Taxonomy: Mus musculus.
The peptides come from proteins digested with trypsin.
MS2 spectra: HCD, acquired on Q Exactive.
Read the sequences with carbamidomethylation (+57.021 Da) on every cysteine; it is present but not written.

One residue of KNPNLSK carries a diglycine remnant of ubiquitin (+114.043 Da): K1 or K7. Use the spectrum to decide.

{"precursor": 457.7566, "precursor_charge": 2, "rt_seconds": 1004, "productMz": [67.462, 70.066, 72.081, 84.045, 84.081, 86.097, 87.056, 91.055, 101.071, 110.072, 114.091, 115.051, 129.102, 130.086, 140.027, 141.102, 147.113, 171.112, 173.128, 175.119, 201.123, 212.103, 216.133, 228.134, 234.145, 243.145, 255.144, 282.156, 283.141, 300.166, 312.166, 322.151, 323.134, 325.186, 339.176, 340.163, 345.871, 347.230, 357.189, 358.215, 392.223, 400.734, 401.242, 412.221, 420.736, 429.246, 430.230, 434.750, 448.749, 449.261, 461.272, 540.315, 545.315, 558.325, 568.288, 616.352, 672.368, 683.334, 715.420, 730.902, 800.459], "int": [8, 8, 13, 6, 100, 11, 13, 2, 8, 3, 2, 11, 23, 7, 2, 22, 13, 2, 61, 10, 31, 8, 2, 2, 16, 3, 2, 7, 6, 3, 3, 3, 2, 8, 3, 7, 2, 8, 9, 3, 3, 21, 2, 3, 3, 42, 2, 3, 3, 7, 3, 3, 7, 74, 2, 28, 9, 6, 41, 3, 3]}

The modification is on K1: K(gg)NPNLSK. Take y1 at 147.113, y2 at 234.145 and y5 at 558.325: this evidence fits K1 and not K7.

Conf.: near certain, 99%
Matched peaks: 147.11 (y1 +K), 234.15 (y2 +S), 347.23 (y3 +L), 461.27 (y4 +N), 558.33 (y5 +P), 672.37 (y6 +N), 357.19 (b2 +K(gg)N), 568.29 (b4 +PN), 129.10 (y1-H2O), 130.09 (y1-NH3), 216.13 (y2-H2O), 540.32 (y5-H2O), 339.18 (b2-H2O), 340.16 (b2-NH3), 448.75 (precursor-H2O 2+), 325.19 (internal PNL), 412.22 (internal PNLS), 70.07 (imm(P)), 84.08 (imm(K-NH3)), 86.10 (imm(L/I)), 87.06 (imm(N))